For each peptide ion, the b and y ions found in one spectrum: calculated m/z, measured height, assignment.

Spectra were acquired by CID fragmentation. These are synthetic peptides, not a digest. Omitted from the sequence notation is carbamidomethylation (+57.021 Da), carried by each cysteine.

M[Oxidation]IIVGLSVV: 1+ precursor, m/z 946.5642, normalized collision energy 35
304.19	1	y3
374.21	12	b3
417.27	2	y4
473.28	16	b4
474.29	3	y5
530.30	13	b5
573.36	25	y6
643.38	62	b6
686.44	10	y7
730.42	44	b7
829.49	100	b8

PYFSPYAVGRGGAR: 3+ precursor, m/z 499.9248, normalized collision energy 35
152.09	1	y3++
175.12	1	y1
246.16	1	y2
261.12	21	b2
287.16	1	y6++
303.18	1	y3
336.70	1	y7++
360.20	1	y4
372.22	1	y8++
408.19	7	b3
453.75	1	y9++
495.22	1	b4
502.28	1	y10++
516.30	1	y5
545.79	27	y11++
569.79	1	b10++
573.32	1	y6
592.28	1	b5
619.33	100	y12++
662.33	1	b13++
672.39	1	y7
700.86	45	y13++
743.43	1	y8
755.34	1	b6
826.38	1	b7
906.49	1	y9
925.45	1	b8
982.47	1	b9
1003.54	1	y10

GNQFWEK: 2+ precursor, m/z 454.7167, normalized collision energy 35
147.11	17	y1
172.07	22	b2
276.16	35	y2
300.13	23	b3
369.18	33	y5++
426.21	17	y6++
447.20	34	b4
462.23	44	y3
609.30	100	y4
633.28	16	b5
737.36	84	y5
762.32	31	b6

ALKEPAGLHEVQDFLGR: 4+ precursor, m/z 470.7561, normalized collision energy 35
157.12	1	b3++
173.12	1	y3++
175.12	1	y1
185.13	1	b2
221.64	1	b4++
232.14	24	y2
246.65	4	y4++
270.16	1	b5++
304.16	2	y5++
305.68	5	b6++
306.51	1	b9+++
313.22	1	b3
334.19	1	b7++
345.22	52	y3
349.53	1	b10+++
367.52	1	y9+++
368.19	1	y6++
382.55	1	b11+++
417.73	1	y7++
424.22	1	y11+++
425.23	27	b12+++
442.27	2	b4
447.90	1	y12+++
459.26	1	b9++
463.58	10	b13+++
480.25	1	y13+++
482.25	1	y8++
492.29	9	y4
512.60	15	b14+++
523.79	1	b10++
539.32	1	b5
550.78	14	y9++
565.97	5	y15+++
569.30	1	b16+++
573.32	10	b11++
607.32	14	y5
610.36	1	b6
635.83	5	y11++
637.35	14	b12++
667.38	1	b7
671.35	1	y12++
694.86	100	b13++
719.88	1	y13++
735.38	1	y6
768.40	33	b14++
780.46	1	b8
784.40	1	y14++

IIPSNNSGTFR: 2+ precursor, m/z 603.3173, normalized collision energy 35
175.12	1	y1
227.18	2	b2
284.15	1	y5++
322.19	1	y2
324.23	1	b3
341.17	1	y6++
398.19	1	y7++
411.26	1	b4
423.24	1	y3
480.26	1	y4
490.23	100	y9++
525.30	1	b5
546.78	1	y10++
567.29	1	y5
639.35	1	b6
681.33	1	y6
726.38	1	b7
783.40	1	b8
795.37	1	y7
882.41	1	y8
884.45	1	b9
979.46	12	y9
1031.52	1	b10

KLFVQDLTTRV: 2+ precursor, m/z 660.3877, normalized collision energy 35
242.19	8	b2
274.19	3	y2
295.19	1	y5++
375.24	10	y3
389.25	8	b3
416.73	1	y7++
422.75	1	b7++
466.26	1	y8++
473.27	2	b8++
476.28	19	y4
488.32	19	b4
539.80	1	y9++
589.37	65	y5
596.34	3	y10++
601.85	70	b10++
616.38	13	b5
704.39	41	y6
731.41	42	b6
832.45	75	y7
844.49	9	b7
931.52	55	y8
945.54	5	b8
1046.59	3	b9
1078.59	100	y9
1191.67	49	y10
1202.69	1	b10

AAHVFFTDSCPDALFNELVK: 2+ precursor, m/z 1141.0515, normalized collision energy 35
359.27	3	y3
379.21	19	b4
488.31	4	y4
526.28	31	b5
568.75	1	b10++
573.31	1	y10++
602.35	17	y5
617.27	2	b11++
653.33	1	y11++
673.35	43	b6
710.30	1	b13++
749.42	39	y6
754.36	2	y13++
766.85	1	b14++
774.39	21	b7
840.38	2	b15++
862.50	23	y7
878.42	1	y15++
889.42	56	b8
897.40	1	b16++
933.54	68	y8
951.95	8	y16++
961.92	7	b17++
976.45	32	b9
1001.48	2	y17++
1018.46	14	b18++
1048.57	8	y9
1068.00	27	b19++
1070.01	71	y18++
1105.53	8	y19++
1145.62	10	y10
1233.54	2	b11
1305.65	43	y11
1348.56	29	b12
1392.68	100	y12
1419.60	22	b13
1507.71	65	y13
1532.68	38	b14
1608.76	85	y14
1679.75	24	b15
1755.83	66	y15
1793.80	4	b16
1902.89	73	y16
1922.84	10	b17

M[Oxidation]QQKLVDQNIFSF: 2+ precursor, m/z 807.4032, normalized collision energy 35
253.12	5	y2
276.10	3	b2
372.71	1	b6++
400.19	27	y3
404.16	7	b3
430.22	1	b7++
494.25	2	b8++
513.27	5	y4
532.25	10	b4
551.27	29	b9++
607.81	91	b10++
627.31	18	y5
645.34	19	b5
669.86	3	y11++
681.35	93	b11++
724.86	75	b12++
733.89	4	y12++
744.41	100	b6
755.37	17	y6
859.43	29	b7
870.40	37	y7
969.47	12	y8
987.49	42	b8
1082.55	6	y9
1101.54	21	b9
1210.65	6	y10
1214.62	97	b10
1338.71	4	y11
1361.69	8	b11
1448.72	1	b12

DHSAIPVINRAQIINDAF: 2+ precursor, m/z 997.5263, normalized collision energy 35
340.13	2	b3
352.15	1	y3
411.16	13	b4
466.19	1	y4
474.25	1	b9++
524.25	40	b5
524.28	40	y9++
552.30	1	b10++
579.28	3	y5
581.30	1	y10++
587.82	1	b11++
621.30	1	b6
651.85	4	b12++
687.38	1	y12++
692.36	3	y6
708.39	9	b13++
720.37	3	b7
735.91	1	y13++
764.93	18	b14++
820.42	2	y7
821.95	12	b15++
833.45	6	b8
871.48	6	y16++
879.47	30	b16++
891.46	1	y8
914.99	53	b17++
940.01	14	y17++
947.49	2	b9
1047.56	3	y9
1103.60	4	b10
1161.60	9	y10
1174.63	5	b11
1274.69	8	y11
1302.69	10	b12
1373.75	2	y12
1415.78	12	b13
1470.81	100	y13
1528.86	8	b14
1583.89	5	y14
1642.90	1	b15
1654.93	4	y15
1741.96	4	y16

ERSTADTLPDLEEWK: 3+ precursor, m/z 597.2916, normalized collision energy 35
187.10	1	b3++
273.14	1	b5++
286.15	1	b2
296.14	1	y4++
330.65	1	b6++
333.19	3	y2
352.68	1	y5++
373.18	1	b3
381.17	4	b7++
437.72	39	b8++
458.72	79	y7++
462.23	2	y3
474.23	1	b4
486.24	1	b9++
515.27	5	y8++
543.76	1	b10++
545.27	1	b5
565.79	2	y9++
591.28	3	y4
600.30	1	b11++
623.30	1	y10++
660.29	7	b6
664.82	2	b12++
704.36	2	y5
709.35	1	y12++
729.34	3	b13++
761.34	18	b7
819.39	2	y6
822.38	3	b14++
874.43	43	b8
916.44	100	y7
1029.53	1	y8
1086.51	1	b10
1130.57	1	y9
1457.68	1	b13

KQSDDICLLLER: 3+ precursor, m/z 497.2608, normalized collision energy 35
152.58	1	y2++
175.12	4	y1
209.13	1	y3++
230.11	1	b4++
257.16	1	b2
265.67	12	y4++
287.63	1	b5++
304.16	34	y2
322.21	12	y5++
344.17	9	b6++
344.19	9	b3
402.23	35	y6++
417.25	100	y3
424.18	52	b7++
459.22	6	b4
480.73	74	b8++
516.28	1	y8++
530.33	69	y4
537.27	85	b9++
573.79	1	y9++
574.25	14	b5
593.81	34	b10++
617.31	1	y10++
643.41	46	y5
658.33	19	b11++
681.34	1	y11++
687.33	26	b6
803.44	16	y6
847.36	15	b7
916.53	1	y7
960.45	12	b8
1073.53	1	b9

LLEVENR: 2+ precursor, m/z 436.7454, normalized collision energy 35
175.12	1	y1
227.18	35	b2
289.16	5	y2
323.66	2	y5++
356.22	12	b3
380.20	2	y6++
418.20	13	y3
455.29	5	b4
517.27	22	y4
584.33	2	b5
646.32	100	y5
698.37	1	b6
759.40	4	y6